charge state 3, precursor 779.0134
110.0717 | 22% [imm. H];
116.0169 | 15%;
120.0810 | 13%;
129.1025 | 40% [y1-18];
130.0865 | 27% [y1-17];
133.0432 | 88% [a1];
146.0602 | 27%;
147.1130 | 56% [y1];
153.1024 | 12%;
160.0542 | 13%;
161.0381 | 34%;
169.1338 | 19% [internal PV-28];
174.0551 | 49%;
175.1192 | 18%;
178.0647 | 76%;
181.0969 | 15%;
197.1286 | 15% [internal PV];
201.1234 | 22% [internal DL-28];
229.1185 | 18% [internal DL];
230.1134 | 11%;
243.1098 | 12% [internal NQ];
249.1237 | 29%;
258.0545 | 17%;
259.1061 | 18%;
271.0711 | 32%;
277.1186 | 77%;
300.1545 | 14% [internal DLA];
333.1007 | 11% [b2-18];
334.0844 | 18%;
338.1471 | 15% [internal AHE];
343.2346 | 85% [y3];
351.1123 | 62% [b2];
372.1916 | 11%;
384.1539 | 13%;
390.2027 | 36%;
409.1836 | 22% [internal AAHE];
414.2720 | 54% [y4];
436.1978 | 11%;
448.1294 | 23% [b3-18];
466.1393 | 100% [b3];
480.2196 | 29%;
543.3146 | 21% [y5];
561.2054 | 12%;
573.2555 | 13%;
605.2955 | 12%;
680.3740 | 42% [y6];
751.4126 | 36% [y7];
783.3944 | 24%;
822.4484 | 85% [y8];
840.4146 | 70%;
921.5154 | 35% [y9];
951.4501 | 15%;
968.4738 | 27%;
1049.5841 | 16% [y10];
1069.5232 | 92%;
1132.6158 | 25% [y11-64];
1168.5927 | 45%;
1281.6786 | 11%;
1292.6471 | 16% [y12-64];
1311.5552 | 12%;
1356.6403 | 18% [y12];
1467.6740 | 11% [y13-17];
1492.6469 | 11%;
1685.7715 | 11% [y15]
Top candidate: C(cam)W(kyn)DLASNQC(cam)M(ox)QVAAHEAPVK (fairly confident)
Modified residues: carbamidomethylation on C1, oxidation to kynurenine on W2, carbamidomethylation on C9 and oxidation on M10 | Molecular formula: C96H151N29O33S3 | Share of listed intensity explained: 53% | Cleavages seen: 13 of 19 | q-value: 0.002 | Order taken from the database: C1-W2, L4-A5, S6-Q8, C9-M10, P18-V19

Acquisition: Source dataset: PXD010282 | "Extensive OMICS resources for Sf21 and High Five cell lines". Organisms in this study: Spodoptera frugiperda and Trichoplusia ni. The sample: strain: Sf21; material: cells; extract: tryptic peptides, high pH reversed-phase prefractionated; method: MaxQuant Andromeda peak list, HCD FTMS. The digest was prepared with trypsin. Multiply charged fragments may be listed at their singly charged m/z, since the data were charge-deconvoluted.